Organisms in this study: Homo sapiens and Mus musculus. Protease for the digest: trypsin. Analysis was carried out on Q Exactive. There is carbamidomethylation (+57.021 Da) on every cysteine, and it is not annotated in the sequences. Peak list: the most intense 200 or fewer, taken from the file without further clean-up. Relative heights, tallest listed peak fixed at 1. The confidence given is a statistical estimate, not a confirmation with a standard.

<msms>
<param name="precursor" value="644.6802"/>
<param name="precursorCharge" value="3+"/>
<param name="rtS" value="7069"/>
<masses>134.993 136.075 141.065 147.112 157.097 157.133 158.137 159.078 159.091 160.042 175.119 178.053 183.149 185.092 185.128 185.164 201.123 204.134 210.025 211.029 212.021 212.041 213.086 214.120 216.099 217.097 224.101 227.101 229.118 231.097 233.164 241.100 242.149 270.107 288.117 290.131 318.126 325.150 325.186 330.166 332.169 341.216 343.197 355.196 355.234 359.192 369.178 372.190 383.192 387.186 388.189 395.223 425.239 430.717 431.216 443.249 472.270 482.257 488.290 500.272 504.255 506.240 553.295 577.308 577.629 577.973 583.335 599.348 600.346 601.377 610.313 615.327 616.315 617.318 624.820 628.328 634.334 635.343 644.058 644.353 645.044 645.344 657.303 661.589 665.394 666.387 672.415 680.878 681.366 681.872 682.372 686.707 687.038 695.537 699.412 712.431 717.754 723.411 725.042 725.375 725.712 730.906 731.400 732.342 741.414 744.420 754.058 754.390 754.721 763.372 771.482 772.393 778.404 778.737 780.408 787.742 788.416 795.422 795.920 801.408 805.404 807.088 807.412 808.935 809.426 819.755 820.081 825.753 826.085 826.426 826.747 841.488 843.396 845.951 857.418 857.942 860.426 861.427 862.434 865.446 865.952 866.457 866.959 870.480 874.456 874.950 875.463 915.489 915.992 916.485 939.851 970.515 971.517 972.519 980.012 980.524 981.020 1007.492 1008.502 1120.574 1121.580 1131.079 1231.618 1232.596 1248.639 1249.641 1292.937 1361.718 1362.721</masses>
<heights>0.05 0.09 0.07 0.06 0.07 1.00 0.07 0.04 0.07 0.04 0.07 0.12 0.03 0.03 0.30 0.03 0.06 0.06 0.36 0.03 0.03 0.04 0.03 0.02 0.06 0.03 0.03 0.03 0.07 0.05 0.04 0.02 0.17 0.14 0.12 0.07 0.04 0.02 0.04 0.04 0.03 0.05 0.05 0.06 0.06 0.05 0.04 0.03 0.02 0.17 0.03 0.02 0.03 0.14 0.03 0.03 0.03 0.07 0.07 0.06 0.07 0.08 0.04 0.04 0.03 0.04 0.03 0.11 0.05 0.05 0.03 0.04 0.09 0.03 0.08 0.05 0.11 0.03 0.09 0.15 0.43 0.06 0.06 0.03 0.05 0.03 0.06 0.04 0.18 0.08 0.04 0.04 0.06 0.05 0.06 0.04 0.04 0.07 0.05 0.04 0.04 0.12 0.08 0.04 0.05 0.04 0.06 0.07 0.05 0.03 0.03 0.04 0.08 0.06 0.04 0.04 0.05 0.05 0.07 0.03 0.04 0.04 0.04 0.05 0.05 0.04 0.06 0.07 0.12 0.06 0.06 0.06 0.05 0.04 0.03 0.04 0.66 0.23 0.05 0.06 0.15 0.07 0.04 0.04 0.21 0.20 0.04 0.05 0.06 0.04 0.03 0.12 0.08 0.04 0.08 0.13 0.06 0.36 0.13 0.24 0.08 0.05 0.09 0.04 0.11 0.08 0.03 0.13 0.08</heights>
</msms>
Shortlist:
* ALGTEVIQLFPEKGNMGK	almost certain
Modifications: none; Formula: C86H142N22O26S; Mass error: +0.1 ppm; Matched intensity: 54%; Cleavages seen: 14 of 17; Measured neutral mass: 1931.019 Da; Stretches of unproven order: A1-L2, G14-M16
Peak annotations: 141.07 GT-H2O internal; 147.11 y1; 157.13 a2; 158.14 a2 13C; 159.08 GT internal; 185.13 b2; 201.12 EV-CO internal; 204.13 y2; 213.09 TE-H2O internal; 227.10 PE internal; 229.12 EV internal; 231.10 TE internal; 242.15 b3; 270.11 GTE-H2O internal; 288.12 GTE internal; 325.19 b4-H2O; 330.17 TEV internal; 341.22 VIQ internal; 343.20 b4; 355.20 PEK internal; 355.23 IQL internal; 387.19 GTEV internal; 388.19 GTEV internal 13C; 430.72 y8^2; 431.22 y8^2 13C; 443.25 TEVI internal; 504.26 y9^2; 506.24 y5; 553.30 b6-H2O; 616.32 y11-NH3^2; 624.82 y11^2; 634.33 y6; 657.30 PEKGNM internal; 666.39 b7-H2O; 681.37 y12^2; 681.87 y12^2 13C; 682.37 y12^2 13C2; 730.91 y13^2; 763.37 y7; 795.42 y14^2; 795.92 y14^2 13C; 843.40 y8-NH3; 845.95 y15^2; 860.43 y8; 861.43 y8 13C; 862.43 y8 13C2; 865.45 y16-H2O^2; 865.95 y16-NH3^2; 866.46 y16-NH3^2 13C; 866.96 y16-NH3^2 13C2; 874.46 y16^2; 874.95 y16^2 13C; 1007.49 y9; 1008.50 y9 13C; 1120.57 y10; 1121.58 y10 13C; 1231.62 y11-NH3; 1248.64 y11; 1249.64 y11 13C; 1361.72 y12; 1362.72 y12 13C